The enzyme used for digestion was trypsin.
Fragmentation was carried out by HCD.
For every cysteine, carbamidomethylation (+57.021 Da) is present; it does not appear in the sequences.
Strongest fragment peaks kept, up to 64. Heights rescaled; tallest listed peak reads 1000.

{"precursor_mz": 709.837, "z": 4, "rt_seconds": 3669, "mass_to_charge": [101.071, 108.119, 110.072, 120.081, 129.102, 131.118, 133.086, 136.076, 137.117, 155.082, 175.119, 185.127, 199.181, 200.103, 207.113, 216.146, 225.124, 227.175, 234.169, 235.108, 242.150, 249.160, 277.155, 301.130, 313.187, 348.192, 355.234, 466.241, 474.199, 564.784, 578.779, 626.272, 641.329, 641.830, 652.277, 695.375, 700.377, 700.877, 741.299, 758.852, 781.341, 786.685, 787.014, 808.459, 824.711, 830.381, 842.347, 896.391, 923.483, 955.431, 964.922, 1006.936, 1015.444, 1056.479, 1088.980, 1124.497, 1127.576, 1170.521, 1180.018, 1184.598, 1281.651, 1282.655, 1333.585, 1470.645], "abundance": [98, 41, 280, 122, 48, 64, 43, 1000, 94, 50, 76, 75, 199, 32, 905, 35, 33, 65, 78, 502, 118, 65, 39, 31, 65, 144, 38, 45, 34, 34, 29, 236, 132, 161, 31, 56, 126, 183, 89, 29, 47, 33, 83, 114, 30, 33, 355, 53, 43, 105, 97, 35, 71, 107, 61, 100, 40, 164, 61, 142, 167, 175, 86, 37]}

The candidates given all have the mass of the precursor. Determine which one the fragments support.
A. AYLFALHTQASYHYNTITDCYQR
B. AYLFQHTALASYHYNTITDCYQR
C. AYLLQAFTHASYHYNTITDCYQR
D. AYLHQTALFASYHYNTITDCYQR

Answer: C, AYLLQAFTHASYHYNTITDCYQR. Matches (b and y ions) = 14 for A, 14 for B, 18 for C and 14 for D.

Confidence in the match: near certain
Fragment matches: immonium Y 136.08, a2 207.11, b2 235.11, y6 842.35, immonium H 110.07, y4 626.27, internal LL-28 199.18, y9 1170.52, b3 348.19, immonium F 120.08, internal LQ 242.15, y8 1056.48, y7 955.43, y18^2 1124.50, immonium Q 101.07, y15^2 964.92, y5 741.30, y10 1333.59, y1 175.12, y16^2 1015.44, internal LL 227.18, internal LQA 313.19, internal YL-28 249.16, y19-17^2 1180.02, y17^2 1088.98, y14^2 896.39, y3 466.24, internal YL 277.16, internal LLQ 355.23, y11 1470.65, y16-17^2 1006.94, y20^3 830.38, internal QA 200.10, internal YH 301.13